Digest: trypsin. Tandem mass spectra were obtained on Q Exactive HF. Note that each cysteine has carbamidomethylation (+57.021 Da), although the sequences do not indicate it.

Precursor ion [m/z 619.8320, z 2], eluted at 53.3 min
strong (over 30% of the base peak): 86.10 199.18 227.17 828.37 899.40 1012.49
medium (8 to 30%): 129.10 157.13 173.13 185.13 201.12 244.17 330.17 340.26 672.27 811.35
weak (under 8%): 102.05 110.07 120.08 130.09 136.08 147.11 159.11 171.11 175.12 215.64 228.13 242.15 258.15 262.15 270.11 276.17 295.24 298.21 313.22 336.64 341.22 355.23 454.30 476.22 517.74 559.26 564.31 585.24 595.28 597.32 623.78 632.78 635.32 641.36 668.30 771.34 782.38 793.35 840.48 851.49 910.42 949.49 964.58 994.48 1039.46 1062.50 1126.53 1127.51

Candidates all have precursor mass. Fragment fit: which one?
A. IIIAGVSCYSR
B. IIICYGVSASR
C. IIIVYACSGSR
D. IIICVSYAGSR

Answer: A (IIIAGVSCYSR). Match counts for b and y ions: 11 for A, 6 for B, 6 for C and 6 for D.

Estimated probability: 99%
Assignments: 86.10 = Imm-L/I, 136.08 = Imm-Y, 157.13 = int. IA-CO, 175.12 = y1, 185.13 = int. IA, 199.18 = a2, 227.17 = b2, 228.13 = int. AGV, 242.15 = int. IAG, 262.15 = y2, 298.21 = int. IIA, 336.64 = y5^2, 340.26 = b3, 341.22 = int. IAGV, 355.23 = int. IIAG, 585.24 = y4, 672.27 = y5, 771.34 = y6, 828.37 = y7, 899.40 = y8, 994.48 = y9-H2O, 1012.49 = y9